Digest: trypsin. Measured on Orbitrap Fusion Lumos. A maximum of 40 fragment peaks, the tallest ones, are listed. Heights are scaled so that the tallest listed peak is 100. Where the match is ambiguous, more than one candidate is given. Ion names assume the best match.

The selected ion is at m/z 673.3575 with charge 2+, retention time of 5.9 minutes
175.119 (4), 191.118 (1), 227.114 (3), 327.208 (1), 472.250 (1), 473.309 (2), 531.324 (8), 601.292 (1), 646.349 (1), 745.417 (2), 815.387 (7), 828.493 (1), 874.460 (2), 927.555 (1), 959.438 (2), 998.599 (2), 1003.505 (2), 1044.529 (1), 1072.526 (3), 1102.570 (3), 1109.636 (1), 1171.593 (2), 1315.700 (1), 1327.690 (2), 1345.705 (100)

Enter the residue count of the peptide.
Residues: 12.

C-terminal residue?
Arginine, written R.

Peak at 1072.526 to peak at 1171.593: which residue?
With a residue mass of 99.068, valine (V) matches the gap of 99.067.

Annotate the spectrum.
175.119 is y(1), 531.324 is y(5), 646.349 is y(6), 745.417 is y(7), 874.460 is y(8), 1003.505 is y(9), 1102.570 is y(10), 472.250 is b(4), 601.292 is b(5), 815.387 is b(7), 959.438 is b(9), 1072.526 is b(10), 1171.593 is b(11), 227.114 is b(2)-NH3, 1044.529 is a(10), 1345.705 is precursor

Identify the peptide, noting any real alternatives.
SRVEEVDGSLVR
Match confidence: very strong, 99%

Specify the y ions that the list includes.
y1, y5, y6, y7, y8, y9 and y10.

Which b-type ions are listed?
b4, b5, b7, b9, b10 and b11.